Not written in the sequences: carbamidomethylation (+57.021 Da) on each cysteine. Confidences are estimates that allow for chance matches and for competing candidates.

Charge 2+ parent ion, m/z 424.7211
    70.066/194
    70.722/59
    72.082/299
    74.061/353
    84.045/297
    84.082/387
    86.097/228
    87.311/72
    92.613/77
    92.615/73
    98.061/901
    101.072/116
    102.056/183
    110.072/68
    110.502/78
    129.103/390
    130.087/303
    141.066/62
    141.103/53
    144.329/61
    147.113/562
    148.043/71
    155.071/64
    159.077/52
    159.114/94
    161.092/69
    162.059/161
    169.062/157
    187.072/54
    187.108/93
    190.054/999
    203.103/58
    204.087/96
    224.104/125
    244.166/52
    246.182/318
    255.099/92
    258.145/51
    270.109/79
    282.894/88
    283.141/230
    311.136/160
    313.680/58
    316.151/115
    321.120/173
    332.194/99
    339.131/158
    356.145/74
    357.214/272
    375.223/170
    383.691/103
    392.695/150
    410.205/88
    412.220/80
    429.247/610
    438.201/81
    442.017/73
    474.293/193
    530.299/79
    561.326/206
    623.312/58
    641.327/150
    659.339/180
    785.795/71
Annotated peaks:
y1 147.113
y2 246.182
y3 375.223
y4 474.293
y5 561.326
b2 187.072
y1-H2O 129.103
y1-NH3 130.087
y3-H2O 357.214
b2-H2O 169.062
b3-H2O 270.109
a1 102.056
a2 159.077
internal-SVE 316.151
imm(V) 72.082
imm(T) 74.061
imm(E-H2O) 84.045
imm(K-NH3) 84.082
ID: EGTSVEVK
Reliability: very high
Precursor error: -1.3 ppm | Intensity explained: 39% | Bonds covered: 6 of 7 | Protein match: AHNAK nucleoprotein (AHNAK, A0A671VWS5) | Residues: 422-429 | Stretches of unproven order: E1-G2

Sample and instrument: Source species: Sparus aurata. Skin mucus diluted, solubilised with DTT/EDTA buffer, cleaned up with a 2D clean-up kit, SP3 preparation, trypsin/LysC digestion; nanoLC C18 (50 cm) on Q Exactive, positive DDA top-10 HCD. Conditions of this sample: material: skin mucus; treatment: hypoxia. Proteins were digested with trypsin. The instrument used was Q Exactive.